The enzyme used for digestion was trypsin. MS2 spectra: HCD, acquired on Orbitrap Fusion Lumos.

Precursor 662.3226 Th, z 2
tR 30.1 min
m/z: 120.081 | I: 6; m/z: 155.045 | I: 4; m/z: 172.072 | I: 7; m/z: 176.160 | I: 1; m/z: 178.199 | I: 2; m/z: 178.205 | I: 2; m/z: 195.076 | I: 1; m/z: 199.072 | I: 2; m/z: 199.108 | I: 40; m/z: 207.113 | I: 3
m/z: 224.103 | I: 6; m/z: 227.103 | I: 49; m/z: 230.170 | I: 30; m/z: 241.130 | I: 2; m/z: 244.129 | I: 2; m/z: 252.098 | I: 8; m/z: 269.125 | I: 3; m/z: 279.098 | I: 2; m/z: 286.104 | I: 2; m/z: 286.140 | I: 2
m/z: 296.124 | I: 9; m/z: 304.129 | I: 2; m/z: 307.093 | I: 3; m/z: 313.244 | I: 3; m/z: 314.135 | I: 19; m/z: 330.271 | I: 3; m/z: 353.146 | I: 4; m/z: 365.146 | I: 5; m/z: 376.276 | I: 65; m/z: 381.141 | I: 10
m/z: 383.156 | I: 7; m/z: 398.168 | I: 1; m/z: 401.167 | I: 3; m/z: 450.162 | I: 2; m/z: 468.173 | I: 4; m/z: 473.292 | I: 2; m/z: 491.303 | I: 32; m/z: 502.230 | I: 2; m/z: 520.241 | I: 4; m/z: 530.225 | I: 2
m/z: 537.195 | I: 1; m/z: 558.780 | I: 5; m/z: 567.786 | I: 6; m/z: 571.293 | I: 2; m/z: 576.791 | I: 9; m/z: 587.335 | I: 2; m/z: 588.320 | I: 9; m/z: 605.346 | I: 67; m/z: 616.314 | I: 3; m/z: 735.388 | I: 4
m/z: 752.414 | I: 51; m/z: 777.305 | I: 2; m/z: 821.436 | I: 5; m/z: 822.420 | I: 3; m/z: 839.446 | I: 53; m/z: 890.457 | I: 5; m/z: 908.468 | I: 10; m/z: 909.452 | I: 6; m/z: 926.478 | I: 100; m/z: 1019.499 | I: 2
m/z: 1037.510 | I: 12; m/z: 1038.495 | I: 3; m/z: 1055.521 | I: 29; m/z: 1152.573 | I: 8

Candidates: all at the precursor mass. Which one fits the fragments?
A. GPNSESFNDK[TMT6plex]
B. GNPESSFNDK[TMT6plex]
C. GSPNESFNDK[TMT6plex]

Choose B, GNPESSFNDK[TMT6plex]. In terms of matched b and y ions, the counts are 7 for A, 12 for B and 5 for C.

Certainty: secure
Peak identities: 376.276: y1; 491.303: y2; 605.346: y3; 752.414: y4; 839.446: y5; 926.478: y6; 1055.521: y7; 1152.573: y8; 576.791: y8(2+); 172.072: b2; 269.125: b3; 398.168: b4; 473.292: y2-H2O; 587.335: y3-H2O; 588.320: y3-NH3; 735.388: y4-NH3; 821.436: y5-H2O; 822.420: y5-NH3; 908.468: y6-H2O; 909.452: y6-NH3; 1037.510: y7-H2O; 1038.495: y7-NH3; 567.786: y8-H2O(2+); 155.045: b2-NH3; 252.098: b3-NH3; 381.141: b4-NH3; 468.173: b5-NH3; 241.130: a3; 199.108: PE-CO internal; 227.103: PE internal; 296.124: PES-H2O internal; 314.135: PES internal; 401.167: PESS internal; 120.081: imm. F; 230.170: tag ion